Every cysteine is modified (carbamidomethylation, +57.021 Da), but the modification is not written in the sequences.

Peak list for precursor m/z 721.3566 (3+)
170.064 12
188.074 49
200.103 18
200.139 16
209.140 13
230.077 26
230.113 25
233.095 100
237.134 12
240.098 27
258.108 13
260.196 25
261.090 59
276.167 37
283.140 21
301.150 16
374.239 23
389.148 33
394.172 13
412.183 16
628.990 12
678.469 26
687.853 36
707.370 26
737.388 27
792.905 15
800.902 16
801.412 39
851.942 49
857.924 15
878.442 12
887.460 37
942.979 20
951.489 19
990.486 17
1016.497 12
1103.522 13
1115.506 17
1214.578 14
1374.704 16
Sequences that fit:
* MEQATQVVERPADGFENIK	99%
Modifications: none; Elemental formula: C92H148N26O32S; Calculated mass: 2161.0474 Da; Precursor error: +0.3 ppm; Intensity explained: 67%; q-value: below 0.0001; From protein: Prolyl 4-hydroxylase alpha subunit Fe(2+) 2OG dioxygenase domain-containing protein (Rmet_2547, Q1LKA2); Residues: 1-19; Species: Cupriavidus metallidurans
Matched peaks:
200.103 internal QA
230.113 internal TQ
233.095 a2
240.098 internal EQ-H2O
258.108 internal EQ
260.196 y2
261.090 b2
283.140 internal QAT-H2O
301.150 internal QAT
374.239 y3
389.148 b3
687.853 y12++
707.370 y6
737.388 y13++
792.905 y14-NH3++
801.412 y14++
851.942 y15++
887.460 y16++
942.979 y17-NH3++
951.489 y17++
990.486 y9
1374.704 y12

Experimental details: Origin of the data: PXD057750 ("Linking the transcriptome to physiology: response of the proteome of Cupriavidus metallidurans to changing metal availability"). Source species: Cupriavidus metallidurans CH34. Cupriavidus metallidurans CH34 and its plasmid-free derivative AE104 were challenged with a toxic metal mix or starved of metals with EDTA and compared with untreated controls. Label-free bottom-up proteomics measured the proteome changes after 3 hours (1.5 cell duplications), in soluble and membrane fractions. Sample details: medium: Tris-buffered mineral salt medium with sodium gluconate. Proteolysis: trypsin. Spectra were acquired by HCD fragmentation; the instrument was Orbitrap Exploris 480.